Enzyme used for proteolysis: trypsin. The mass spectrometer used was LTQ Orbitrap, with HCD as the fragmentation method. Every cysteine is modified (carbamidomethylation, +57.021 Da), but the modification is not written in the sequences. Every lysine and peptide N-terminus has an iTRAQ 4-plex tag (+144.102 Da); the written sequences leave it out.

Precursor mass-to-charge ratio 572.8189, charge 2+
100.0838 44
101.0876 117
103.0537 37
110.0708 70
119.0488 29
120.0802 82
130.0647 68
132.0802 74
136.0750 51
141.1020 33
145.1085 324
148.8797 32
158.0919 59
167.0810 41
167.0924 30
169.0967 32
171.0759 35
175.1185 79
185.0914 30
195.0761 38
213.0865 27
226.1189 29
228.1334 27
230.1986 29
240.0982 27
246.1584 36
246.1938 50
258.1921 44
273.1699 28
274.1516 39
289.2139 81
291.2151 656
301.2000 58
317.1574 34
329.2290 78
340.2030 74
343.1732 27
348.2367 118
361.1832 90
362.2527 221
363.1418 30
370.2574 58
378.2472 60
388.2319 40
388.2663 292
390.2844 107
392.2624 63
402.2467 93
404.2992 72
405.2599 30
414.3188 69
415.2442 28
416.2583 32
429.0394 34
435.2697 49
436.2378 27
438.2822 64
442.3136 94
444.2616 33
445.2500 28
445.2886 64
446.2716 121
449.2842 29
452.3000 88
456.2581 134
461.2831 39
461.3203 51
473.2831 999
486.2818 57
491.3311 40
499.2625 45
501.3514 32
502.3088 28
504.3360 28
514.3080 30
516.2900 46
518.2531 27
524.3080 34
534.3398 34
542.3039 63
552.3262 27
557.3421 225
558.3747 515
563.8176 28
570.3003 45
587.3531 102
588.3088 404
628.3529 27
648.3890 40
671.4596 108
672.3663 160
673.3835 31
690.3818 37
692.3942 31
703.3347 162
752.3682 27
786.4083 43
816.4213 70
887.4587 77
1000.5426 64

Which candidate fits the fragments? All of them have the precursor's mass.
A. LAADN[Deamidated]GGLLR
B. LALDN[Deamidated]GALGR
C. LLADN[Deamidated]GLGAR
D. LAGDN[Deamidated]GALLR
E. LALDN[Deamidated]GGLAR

Option E. Compare the matched b and y ions: 5 for A, 12 for B, 11 for C, 5 for D and 14 for E.

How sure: fairly high
Peak assignments: [(175.1185, "y1"), (246.1584, "y2"), (416.2583, "y4"), (473.2831, "y5"), (588.3088, "y6"), (703.3347, "y7"), (816.4213, "y8"), (887.4587, "y9"), (258.1921, "b1"), (329.2290, "b2"), (442.3136, "b3"), (557.3421, "b4"), (672.3663, "b5"), (786.4083, "b7"), (158.0919, "y1-NH3"), (456.2581, "y5-NH3"), (230.1986, "a1"), (414.3188, "a3"), (563.8176, "prec-H2O++"), (228.1334, "GGL internal"), (145.1085, "intact tag")]